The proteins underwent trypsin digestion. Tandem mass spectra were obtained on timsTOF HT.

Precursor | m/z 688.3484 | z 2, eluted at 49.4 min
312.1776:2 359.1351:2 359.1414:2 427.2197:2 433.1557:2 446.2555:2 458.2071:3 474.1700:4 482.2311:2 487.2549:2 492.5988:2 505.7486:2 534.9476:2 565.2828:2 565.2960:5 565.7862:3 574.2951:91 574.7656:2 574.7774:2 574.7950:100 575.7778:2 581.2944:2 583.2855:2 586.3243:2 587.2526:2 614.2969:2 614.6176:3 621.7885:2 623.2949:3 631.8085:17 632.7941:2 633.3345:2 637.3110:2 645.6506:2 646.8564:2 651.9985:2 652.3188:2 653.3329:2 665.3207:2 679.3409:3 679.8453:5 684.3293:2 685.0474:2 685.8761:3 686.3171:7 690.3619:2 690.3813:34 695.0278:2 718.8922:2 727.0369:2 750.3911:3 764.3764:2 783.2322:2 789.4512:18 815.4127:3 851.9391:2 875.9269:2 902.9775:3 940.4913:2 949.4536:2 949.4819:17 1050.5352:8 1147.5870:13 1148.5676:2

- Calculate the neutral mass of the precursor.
  Using (m/z − 1.00728) × 2, the mass is 1374.682 Da.

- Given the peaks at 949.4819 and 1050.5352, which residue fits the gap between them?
  The match is threonine (T): gap 101.0533, residue mass 101.0477.

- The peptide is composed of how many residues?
  Its length is 12 residues.

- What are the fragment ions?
  446.2555 = y4, 690.3813 = y6, 789.4512 = y7, 949.4819 = y8, 1050.5352 = y9, 1147.5870 = y10, 574.2951 = y10++, 631.8085 = y11++, 427.2197 = b4, 587.2526 = b5, 686.3171 = b6, 565.2828 = y10-H2O++, 565.7862 = y10-NH3++, 623.2949 = y11-NH3++, 679.3409 = parent-H2O++, 679.8453 = parent-NH3++, 359.1414 = int(PTC[Carbamidomethyl]), 458.2071 = int(PTC[Carbamidomethyl]V), 487.2549 = int(PFLE), 574.7950 = y10++ 13C

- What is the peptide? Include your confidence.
  IDPTC[Carbamidomethyl]VPFLEGK (confident, 99%)

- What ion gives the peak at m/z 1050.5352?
  The m/z 1050.5352 peak is y9, meaning the last 9 residues (TCVPFLEGK), charge 1+.

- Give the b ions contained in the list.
  b4, b5 and b6.

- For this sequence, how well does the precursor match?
  Against the calculated m/z of 688.3499, the error is -2.2 ppm.